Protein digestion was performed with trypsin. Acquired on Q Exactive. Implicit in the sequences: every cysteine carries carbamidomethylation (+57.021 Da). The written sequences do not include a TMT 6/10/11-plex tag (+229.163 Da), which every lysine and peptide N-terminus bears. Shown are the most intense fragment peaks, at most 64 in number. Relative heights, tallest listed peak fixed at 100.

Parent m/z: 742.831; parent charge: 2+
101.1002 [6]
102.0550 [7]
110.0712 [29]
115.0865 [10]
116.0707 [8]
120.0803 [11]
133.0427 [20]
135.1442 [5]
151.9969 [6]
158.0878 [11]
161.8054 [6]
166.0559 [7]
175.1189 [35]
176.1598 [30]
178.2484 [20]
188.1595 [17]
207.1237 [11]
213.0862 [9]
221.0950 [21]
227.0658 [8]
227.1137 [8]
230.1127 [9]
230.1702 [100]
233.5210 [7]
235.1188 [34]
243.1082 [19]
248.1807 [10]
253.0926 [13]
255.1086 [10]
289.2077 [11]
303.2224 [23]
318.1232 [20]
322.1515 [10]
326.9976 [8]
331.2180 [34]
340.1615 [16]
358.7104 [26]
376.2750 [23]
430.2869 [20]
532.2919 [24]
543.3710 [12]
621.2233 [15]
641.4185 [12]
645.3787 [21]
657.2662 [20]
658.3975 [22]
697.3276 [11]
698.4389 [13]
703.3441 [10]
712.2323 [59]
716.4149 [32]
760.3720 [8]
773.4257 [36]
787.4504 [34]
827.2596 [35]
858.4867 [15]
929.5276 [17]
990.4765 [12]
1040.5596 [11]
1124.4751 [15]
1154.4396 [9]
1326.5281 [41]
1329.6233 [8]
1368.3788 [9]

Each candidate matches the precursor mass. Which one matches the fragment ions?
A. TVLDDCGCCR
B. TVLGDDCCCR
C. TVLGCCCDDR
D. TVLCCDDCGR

Option: A; peptide: TVLDDCGCCR. Totals of matched b and y ions: 10 for A, 6 for B, 5 for C and 5 for D.

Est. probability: 99%
Fragment ions: 175.12 = y1, 712.23 = y5, 827.26 = y6, 1154.44 = y9, 331.22 = b1, 430.29 = b2, 543.37 = b3, 658.40 = b4, 773.43 = b5, 990.48 = b7, 318.12 = y2-NH3, 303.22 = a1, 133.04 = imm. C(cam), 230.17 = cleaved tag